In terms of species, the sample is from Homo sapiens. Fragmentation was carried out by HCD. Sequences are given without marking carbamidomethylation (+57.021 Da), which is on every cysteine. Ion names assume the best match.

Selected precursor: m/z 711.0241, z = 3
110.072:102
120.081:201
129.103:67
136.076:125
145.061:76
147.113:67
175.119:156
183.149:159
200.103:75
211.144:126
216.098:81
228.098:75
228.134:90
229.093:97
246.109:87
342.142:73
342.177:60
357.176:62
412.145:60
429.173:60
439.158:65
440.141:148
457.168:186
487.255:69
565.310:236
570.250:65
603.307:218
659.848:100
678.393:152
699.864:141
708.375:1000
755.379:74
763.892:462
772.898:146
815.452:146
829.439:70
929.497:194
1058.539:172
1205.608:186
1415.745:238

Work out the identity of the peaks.
708.375 = y11++, 763.892 = y12-H2O++, 1415.745 = y11+, 565.310 = y4+, 603.307 = y9++, 120.081 = F immonium, 929.497 = y7+, 1205.608 = y9+, 457.168 = b5-NH3+, 1058.539 = y8+, 183.149 = int PL-CO, 175.119 = y1+, 678.393 = y5+, 772.898 = y12++, 815.452 = y6+, 699.864 = y11-NH3++, 211.144 = int PL, 136.076 = Y immonium, 110.072 = H immonium, 659.848 = y10++, 229.093 = int NN, 228.134 = int NL, 246.109 = b3+, 216.098 = int TN, 145.061 = b2+, 228.098 = b3-H2O+, 342.142 = b4-H2O+, 829.439 = y13++, 487.255 = int EPLF, 570.250 = b6-NH3+, 357.176 = int NLE, 342.177 = int NNL

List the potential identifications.
SGTNNLEPLFENHINYLR
Confidence: secure